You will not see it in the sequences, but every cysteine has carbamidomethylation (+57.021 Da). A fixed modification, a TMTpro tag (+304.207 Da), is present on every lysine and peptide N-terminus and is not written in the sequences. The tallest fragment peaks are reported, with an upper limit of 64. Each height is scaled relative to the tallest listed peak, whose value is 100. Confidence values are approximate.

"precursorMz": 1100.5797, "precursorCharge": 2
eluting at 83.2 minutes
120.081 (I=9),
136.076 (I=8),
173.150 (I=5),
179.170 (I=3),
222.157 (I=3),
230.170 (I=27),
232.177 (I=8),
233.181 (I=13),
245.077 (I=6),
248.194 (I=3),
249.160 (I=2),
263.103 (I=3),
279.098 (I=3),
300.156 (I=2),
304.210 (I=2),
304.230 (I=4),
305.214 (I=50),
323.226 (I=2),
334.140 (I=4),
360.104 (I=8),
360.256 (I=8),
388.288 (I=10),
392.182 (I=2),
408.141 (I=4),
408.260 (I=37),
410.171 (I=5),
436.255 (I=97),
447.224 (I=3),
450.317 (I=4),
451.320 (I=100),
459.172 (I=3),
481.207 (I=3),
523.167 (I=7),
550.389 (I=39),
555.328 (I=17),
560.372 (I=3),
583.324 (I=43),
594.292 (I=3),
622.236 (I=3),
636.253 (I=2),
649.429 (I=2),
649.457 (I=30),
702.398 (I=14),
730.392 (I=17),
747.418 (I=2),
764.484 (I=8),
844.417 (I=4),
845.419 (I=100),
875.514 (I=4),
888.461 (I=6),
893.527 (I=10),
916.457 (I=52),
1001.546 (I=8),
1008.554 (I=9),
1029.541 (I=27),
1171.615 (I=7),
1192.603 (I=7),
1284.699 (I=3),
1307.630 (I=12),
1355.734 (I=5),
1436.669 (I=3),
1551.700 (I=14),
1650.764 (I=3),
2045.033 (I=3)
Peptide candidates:
  MFFDALYDEDVVK (99%)
Modifications: only the fixed ones
Molecular formula: C90[13C]14H156N16[15N]4O29S
Backbone bonds with an ion: 12 of 12
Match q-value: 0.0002
Order not fixed by the main ion series: none
Fragment ions: 451.320 [y1]; 550.389 [y2]; 649.457 [y3]; 764.484 [y4]; 893.527 [y5]; 1008.554 [y6]; 1171.615 [y7]; 1284.699 [y8]; 1355.734 [y9]; 436.255 [b1]; 583.324 [b2]; 730.392 [b3]; 845.419 [b4]; 916.457 [b5]; 1029.541 [b6]; 1192.603 [b7]; 1307.630 [b8]; 1436.669 [b9]; 1551.700 [b10]; 1650.764 [b11]; 875.514 [y5-18]; 408.260 [a1]; 555.328 [a2]; 702.398 [a3]; 888.461 [a5]; 1001.546 [a6]; 245.077 [internal DE]; 263.103 [internal FD]; 279.098 [internal YD]; 300.156 [internal DAL]; 334.140 [internal FDA]; 360.104 [internal DED]; 392.182 [internal LYD]; 408.141 [internal YDE]; 410.171 [internal FFD]; 447.224 [internal FDAL]; 459.172 [internal DEDV]; 481.207 [internal FFDA]; 523.167 [internal YDED]; 120.081 [immonium F]; 136.076 [immonium Y]; 305.214 [intact tag]

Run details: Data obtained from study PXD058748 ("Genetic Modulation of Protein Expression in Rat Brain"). The specimen is from Rattus norvegicus. Recorded for this sample: material: whole brain. Digestion: trypsin. Measured on Orbitrap Fusion (HCD).